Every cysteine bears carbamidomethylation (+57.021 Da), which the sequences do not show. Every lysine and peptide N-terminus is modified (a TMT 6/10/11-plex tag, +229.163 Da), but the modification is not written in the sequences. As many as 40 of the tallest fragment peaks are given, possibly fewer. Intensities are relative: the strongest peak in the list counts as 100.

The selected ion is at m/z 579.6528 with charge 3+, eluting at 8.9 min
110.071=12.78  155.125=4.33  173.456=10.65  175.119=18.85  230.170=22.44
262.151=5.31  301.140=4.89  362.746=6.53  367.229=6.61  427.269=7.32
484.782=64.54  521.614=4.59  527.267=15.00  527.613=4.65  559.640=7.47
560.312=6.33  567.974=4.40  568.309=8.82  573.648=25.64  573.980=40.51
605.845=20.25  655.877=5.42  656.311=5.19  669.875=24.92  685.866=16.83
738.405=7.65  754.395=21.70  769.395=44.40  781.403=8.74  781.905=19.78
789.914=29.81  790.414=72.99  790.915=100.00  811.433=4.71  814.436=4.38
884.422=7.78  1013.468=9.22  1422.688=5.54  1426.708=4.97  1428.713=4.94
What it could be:
1. HKEDLEQHSR [near certain]
Modified residues: only the fixed ones; Molecular formula: C68[13C]8H123N21[15N]2O23; Mass error: -0.3 ppm; Explained intensity: 52%; Cleavages seen: 9 of 9; Precursor neutral mass: 1735.937 Da
Ions assigned:
- 175.119: y1
- 262.151: y2
- 527.267: y4
- 656.311: y5
- 769.395: y6
- 884.422: y7
- 1013.468: y8
- 685.866: y9++
- 367.229: b1
- 362.746: b2++
- 427.269: b3++
- 484.782: b4++
- 605.845: b6++
- 669.875: b7++
- 738.405: b8++
- 573.648: precursor-H2O+++
- 573.980: precursor-NH3+++
- 110.071: imm H
- 230.170: whole tag

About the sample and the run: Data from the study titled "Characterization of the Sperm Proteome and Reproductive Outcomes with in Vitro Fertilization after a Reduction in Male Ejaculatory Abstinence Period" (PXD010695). The sample originates from Homo sapiens. Experimental condition: material: sperm from semen; clinical group: normal. Cleavage enzyme: trypsin. Instrument: Orbitrap Fusion (fragmentation by HCD).